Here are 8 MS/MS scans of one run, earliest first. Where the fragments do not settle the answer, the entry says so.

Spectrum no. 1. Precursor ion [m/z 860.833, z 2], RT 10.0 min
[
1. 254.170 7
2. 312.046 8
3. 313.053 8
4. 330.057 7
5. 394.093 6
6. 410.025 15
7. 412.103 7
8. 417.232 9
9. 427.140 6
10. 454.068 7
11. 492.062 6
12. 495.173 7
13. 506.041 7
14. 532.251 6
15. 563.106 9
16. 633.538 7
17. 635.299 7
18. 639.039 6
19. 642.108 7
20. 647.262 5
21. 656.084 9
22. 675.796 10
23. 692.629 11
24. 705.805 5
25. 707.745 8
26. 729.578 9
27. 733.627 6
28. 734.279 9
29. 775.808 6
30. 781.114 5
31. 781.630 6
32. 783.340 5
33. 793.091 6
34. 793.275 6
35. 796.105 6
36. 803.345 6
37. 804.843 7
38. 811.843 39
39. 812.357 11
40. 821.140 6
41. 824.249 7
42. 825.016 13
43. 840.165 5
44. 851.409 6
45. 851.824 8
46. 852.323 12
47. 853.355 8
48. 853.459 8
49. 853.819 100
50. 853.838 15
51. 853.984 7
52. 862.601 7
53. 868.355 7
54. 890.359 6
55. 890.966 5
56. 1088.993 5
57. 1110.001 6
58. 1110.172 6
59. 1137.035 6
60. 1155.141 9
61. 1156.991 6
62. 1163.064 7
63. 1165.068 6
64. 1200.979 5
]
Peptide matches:
1. YGATDRS[+79.9663]QDDGGENR [40%]
2. YGAT[+79.9663]DRSQDDGGENR [20%]
Same sequence; the site is what is uncertain.
Annotation (first sequence):
y5	532.251
y6	647.262
y8	890.359
b13-H2O(2+)	707.745
prec-H3PO4(2+)	811.843
prec-H2O(2+)	851.824
prec-NH3(2+)	852.323

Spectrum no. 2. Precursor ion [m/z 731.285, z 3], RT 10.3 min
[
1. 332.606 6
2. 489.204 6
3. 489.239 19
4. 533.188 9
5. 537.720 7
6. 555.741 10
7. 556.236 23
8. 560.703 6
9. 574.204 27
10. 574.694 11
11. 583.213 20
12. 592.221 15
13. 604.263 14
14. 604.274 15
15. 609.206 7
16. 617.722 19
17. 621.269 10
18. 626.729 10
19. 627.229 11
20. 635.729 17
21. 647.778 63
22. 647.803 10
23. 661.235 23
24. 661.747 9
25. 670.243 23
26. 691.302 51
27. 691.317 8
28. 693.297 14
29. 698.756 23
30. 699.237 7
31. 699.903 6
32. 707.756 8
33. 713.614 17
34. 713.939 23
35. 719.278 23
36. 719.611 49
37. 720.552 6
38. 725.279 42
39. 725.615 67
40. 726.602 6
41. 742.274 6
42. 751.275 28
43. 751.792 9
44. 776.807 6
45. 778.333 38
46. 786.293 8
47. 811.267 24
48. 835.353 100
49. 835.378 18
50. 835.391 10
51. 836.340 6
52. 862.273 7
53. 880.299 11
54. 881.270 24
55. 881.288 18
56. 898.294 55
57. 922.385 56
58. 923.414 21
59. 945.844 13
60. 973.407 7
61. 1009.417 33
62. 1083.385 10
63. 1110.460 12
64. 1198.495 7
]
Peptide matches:
1. QRS[+79.9663]DDESPSTSSGSSDADQR [85%]
2. QRSDDES[+79.9663]PSTSSGSSDADQR [10%]
Same sequence; the site is what is uncertain.
Annotation (first sequence):
y4	489.239
y5	604.263
y6	691.302
y7	778.333
y8	835.353
y9	922.385
y10	1009.417
y11	1110.460
y11(2+)	555.741
y13(2+)	647.778
b6	811.267
b7	898.294
b10(2+)	592.221
b11(2+)	635.729
b13(2+)	707.756
b14(2+)	751.275
y18-NH3(2+)	945.844
b5-H2O(2+)	332.606
b7-H2O	880.299
b7-NH3	881.270
b9-NH3(2+)	533.188
b10-H2O(2+)	583.213
b11-H2O(2+)	626.729
b11-NH3(2+)	627.229
b12-H2O(2+)	670.243
b13-H2O(2+)	698.756
b13-NH3(2+)	699.237
b14-H2O(2+)	742.274
b15-NH3(2+)	786.293
prec-H2O(3+)	725.279
prec-NH3(3+)	725.615

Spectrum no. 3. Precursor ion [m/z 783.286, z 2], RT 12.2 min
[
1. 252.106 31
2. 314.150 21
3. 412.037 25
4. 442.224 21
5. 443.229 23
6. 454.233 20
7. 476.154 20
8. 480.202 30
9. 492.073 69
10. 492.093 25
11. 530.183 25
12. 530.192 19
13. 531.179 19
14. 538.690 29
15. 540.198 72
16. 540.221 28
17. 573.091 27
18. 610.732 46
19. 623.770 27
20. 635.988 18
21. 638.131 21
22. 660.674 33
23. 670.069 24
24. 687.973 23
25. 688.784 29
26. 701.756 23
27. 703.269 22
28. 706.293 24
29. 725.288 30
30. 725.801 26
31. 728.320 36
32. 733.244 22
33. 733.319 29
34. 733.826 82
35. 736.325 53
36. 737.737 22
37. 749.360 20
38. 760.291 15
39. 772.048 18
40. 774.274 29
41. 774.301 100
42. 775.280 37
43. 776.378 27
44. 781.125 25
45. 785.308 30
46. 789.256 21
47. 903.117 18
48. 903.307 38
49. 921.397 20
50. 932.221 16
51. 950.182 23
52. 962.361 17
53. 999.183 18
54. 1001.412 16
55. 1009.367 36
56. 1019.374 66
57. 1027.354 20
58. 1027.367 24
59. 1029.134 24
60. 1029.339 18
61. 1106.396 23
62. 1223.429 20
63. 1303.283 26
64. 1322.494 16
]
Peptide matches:
1. ESENSGDSGYPS[+79.9663]EK [99%]
Annotation:
y4	540.198
y5	703.269
y6	760.291
y8	962.361
y9	1019.374
y10	1106.396
y11(2+)	610.732
y4-H3PO4	442.224
y7-H3PO4	749.360
y9-H3PO4	921.397
b5-NH3	530.183
b8-NH3	789.256
prec-H2O(2+)	774.274

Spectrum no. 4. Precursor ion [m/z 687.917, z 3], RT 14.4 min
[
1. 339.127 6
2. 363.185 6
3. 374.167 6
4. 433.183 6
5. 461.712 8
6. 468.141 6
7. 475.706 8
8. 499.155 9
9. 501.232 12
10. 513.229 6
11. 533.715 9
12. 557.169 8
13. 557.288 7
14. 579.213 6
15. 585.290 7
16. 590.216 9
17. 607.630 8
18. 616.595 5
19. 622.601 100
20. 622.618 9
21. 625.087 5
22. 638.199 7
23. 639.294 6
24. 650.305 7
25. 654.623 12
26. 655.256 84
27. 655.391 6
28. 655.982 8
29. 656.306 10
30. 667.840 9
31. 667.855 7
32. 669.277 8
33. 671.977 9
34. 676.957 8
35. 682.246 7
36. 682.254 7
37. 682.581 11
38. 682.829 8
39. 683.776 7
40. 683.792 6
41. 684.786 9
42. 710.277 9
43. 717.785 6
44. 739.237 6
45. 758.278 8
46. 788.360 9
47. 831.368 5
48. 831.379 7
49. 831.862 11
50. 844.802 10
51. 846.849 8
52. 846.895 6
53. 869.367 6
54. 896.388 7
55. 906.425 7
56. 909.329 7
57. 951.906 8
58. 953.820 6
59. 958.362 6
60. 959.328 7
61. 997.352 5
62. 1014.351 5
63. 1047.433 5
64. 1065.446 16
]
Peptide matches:
1. RHQYSDYDY[+79.9663]HS[+79.9663]SSEK [40%]
2. RHQYSDYDY[+79.9663]HSS[+79.9663]SEK [35%]
3. RHQYSDYDYHS[+79.9663]S[+79.9663]SEK [15%]
4. RHQYSDYDY[+79.9663]HSSS[+79.9663]EK [5%]
Same sequence; the site is what is uncertain.
Annotation (first sequence):
y3	363.185
y7(2+)	499.155
y9(2+)	638.199
y11(2+)	739.237
b4	585.290
b7(2+)	475.706
b8	1065.446
y6-H3PO4	656.306
y8-H3PO4	1014.351
b8-H2O	1047.433
b13-H3PO4(2+)	844.802
b14-H3PO4(2+)	909.329
prec-H3PO4(3+)	655.256
prec-NH3(3+)	682.246
prec-NH3(3+)+i	682.581

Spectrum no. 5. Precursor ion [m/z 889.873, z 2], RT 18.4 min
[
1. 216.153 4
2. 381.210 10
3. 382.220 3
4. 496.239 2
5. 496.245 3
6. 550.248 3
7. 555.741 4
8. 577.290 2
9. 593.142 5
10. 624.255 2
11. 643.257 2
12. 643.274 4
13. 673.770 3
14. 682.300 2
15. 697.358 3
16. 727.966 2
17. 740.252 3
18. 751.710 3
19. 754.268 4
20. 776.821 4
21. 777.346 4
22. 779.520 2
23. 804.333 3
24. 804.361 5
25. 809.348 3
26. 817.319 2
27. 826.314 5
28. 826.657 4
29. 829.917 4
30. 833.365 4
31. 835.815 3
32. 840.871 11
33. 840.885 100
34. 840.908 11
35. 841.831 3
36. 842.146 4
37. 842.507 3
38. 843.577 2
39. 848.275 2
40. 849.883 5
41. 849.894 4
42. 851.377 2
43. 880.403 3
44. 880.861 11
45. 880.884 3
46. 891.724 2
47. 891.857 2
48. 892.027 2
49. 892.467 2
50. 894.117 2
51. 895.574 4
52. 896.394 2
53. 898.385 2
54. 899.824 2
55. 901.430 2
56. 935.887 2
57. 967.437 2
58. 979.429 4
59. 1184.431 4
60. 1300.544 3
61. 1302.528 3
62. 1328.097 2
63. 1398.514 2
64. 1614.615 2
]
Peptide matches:
1. GNGSGGS[+79.9663]RENSTVDFSK [40%]
2. GNGS[+79.9663]GGSRENSTVDFSK [35%]
3. GNGSGGSRENS[+79.9663]TVDFSK [10%]
Same sequence; the site is what is uncertain.
Annotation (first sequence):
y3	381.210
y4	496.239
y15(2+)	804.333
b12	1184.431
b14	1398.514
y5-H2O	577.290
y8-NH3	880.403
b10-H3PO4	898.385
b14-H3PO4	1300.544
b16-H2O	1614.615
prec-H3PO4(2+)	840.885
prec-H2O(2+)	880.861

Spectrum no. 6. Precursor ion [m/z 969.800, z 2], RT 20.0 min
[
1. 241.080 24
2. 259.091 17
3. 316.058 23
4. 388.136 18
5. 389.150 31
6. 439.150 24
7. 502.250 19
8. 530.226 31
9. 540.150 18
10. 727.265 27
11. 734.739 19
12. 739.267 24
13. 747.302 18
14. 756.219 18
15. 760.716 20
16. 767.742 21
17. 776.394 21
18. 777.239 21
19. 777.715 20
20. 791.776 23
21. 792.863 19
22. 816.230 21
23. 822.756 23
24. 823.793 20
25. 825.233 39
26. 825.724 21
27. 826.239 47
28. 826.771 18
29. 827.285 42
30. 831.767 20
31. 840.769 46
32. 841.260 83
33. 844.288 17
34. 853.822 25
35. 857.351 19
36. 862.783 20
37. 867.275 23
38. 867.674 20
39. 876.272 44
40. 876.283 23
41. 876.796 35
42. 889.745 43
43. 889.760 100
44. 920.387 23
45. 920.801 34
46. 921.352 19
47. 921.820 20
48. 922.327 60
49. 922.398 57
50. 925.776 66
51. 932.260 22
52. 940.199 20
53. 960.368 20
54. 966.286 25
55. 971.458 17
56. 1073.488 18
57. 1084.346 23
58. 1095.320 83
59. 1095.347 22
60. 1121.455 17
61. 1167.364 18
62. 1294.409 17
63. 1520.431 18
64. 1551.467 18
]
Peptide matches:
1. [-17.0265]-QYHES[+79.9663]EEES[+79.9663]EEEEAA [60%]
2. [-17.0265]-QY[+79.9663]HESEEES[+79.9663]EEEEAA [35%]
Same sequence; the site is what is uncertain.
Annotation (first sequence):
b7	966.286
b8	1095.320
b11	1520.431
b11(2+)	760.716
b12(2+)	825.233
b13(2+)	889.760
y7-H2O	826.239
y9-H2O	1084.346
b6-H3PO4	739.267
b12-H3PO4	1551.467
b12-H2O(2+)	816.230
b13-H3PO4(2+)	840.769
b14-H3PO4(2+)	876.283
prec-H3PO4(2+)	920.801
int. EEE	388.136

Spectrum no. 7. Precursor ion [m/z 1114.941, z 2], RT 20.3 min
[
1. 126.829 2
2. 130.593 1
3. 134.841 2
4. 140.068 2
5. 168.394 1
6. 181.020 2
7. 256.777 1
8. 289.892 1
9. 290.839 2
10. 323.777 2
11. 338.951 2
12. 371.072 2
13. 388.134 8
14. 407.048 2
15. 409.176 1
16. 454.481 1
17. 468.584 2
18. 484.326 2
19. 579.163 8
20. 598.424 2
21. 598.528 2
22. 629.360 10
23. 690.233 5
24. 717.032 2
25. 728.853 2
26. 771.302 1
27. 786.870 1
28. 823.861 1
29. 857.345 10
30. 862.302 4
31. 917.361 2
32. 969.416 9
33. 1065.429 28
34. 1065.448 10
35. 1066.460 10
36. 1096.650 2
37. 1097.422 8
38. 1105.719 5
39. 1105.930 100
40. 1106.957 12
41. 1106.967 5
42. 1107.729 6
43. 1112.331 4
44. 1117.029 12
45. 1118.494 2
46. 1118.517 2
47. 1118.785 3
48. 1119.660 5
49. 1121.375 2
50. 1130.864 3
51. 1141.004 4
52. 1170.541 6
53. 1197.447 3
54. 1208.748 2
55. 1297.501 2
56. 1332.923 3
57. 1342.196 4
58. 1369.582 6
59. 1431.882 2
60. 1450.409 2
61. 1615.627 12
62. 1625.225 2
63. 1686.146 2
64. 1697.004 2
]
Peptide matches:
1. EEEEPMDTSS[+79.9663]VTHTEHYK [15%]
2. EEEEPMDTSSVTHT[+79.9663]EHYK [15%]
3. EEEEPMDTSSVT[+79.9663]HTEHYK [10%]
4. EEEEPMDTS[+79.9663]SVTHTEHYK [10%]
Same sequence; the site is what is uncertain.
Annotation (first sequence):
y11	1369.582
y13	1615.627
b3	388.134
y10-H3PO4	1170.541
prec-H2O(2+)	1105.930

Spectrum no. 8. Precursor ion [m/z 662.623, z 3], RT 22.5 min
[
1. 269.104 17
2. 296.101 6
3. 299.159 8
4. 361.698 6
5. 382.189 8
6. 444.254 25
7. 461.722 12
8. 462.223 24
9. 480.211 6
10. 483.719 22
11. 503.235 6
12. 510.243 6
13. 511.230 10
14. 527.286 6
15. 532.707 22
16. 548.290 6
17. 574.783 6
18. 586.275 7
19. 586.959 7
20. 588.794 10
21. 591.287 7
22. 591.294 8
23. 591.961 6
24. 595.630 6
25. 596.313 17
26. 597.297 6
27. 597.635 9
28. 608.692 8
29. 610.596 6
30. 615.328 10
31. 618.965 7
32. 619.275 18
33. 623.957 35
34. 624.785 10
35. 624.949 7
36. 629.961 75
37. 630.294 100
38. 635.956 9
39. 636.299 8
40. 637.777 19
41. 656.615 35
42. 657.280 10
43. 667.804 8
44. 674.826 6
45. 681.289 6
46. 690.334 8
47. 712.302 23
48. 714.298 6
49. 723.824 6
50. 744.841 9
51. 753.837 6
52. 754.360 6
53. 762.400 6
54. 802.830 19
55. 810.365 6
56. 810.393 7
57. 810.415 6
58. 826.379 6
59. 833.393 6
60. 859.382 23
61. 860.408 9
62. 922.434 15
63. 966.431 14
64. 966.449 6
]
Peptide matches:
1. MHIEKDET[+79.9663]PLST[+79.9663]PTAR [85%]
2. MHIEKDET[+79.9663]PLS[+79.9663]TPTAR [10%]
Same sequence; the site is what is uncertain.
Annotation (first sequence):
y4	444.254
y6	712.302
y8	922.434
y8(2+)	461.722
y13(2+)	802.830
y14(2+)	859.382
b2	269.104
b3	382.189
b4	511.230
b6	754.360
b8(2+)	532.707
b10(2+)	637.777
b11(2+)	681.289
y5-H3PO4	527.286
y9-H3PO4(2+)	503.235
y13-H3PO4(2+)	753.837
y14-H3PO4(2+)	810.393
b8-H3PO4	966.431
b8-H3PO4(2+)	483.719
b10-H3PO4(2+)	588.794
prec-H3PO4(3+)	629.961
prec-H2O(3+)	656.615
prec-H3PO4(3+)+i	630.294

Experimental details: The sample under study is from Homo sapiens. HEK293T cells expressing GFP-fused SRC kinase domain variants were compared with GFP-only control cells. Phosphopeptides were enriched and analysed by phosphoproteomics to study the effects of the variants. Lysate digested with EasyPep Mini kit; phosphopeptides enriched with High-Select TiO2 kit; LC-MS/MS. Sample details: strain: HEK293T; material: cell lysate; extract: TiO2 phosphopeptide enrichment. Protein cleavage by trypsin.